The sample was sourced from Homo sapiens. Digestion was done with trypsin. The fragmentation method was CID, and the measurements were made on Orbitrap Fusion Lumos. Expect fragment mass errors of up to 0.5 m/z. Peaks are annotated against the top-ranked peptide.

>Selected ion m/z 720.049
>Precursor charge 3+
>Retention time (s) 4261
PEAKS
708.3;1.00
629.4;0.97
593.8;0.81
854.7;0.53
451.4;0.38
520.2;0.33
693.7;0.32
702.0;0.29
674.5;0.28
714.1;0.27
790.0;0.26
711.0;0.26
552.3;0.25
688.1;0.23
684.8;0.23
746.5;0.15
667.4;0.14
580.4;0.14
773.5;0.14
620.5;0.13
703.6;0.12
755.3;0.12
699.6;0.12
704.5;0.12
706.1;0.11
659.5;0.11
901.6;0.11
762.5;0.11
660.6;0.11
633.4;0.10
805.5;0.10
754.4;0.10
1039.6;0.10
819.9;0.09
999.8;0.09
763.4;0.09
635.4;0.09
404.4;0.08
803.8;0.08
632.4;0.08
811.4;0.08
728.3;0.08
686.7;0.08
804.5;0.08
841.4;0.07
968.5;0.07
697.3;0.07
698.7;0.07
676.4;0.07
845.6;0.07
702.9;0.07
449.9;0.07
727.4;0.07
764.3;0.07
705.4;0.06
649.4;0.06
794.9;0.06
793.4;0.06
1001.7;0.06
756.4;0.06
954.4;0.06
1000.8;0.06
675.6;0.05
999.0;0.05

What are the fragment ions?
629.4,y9++
854.7,b13++
451.4,y1+
693.7,y10++
674.5,b9++
714.1,precursor-H2O+++
552.3,y2+
746.5,b11++
667.4,y3+
773.5,b4+
901.6,b5+
754.4,y4+
803.8,b12++
632.4,a3+
811.4,y5+
845.6,b13-H2O++
449.9,y6++
649.4,y3-H2O+
794.9,b12-H2O++
793.4,y5-H2O+

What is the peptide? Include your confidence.
(tmtpro)-ELLLQEDDSGSDTK(tmtpro)
Posterior probability: 0.99

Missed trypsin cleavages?
There are none.

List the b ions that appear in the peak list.
b4, b5, b9, b11, b12 and b13.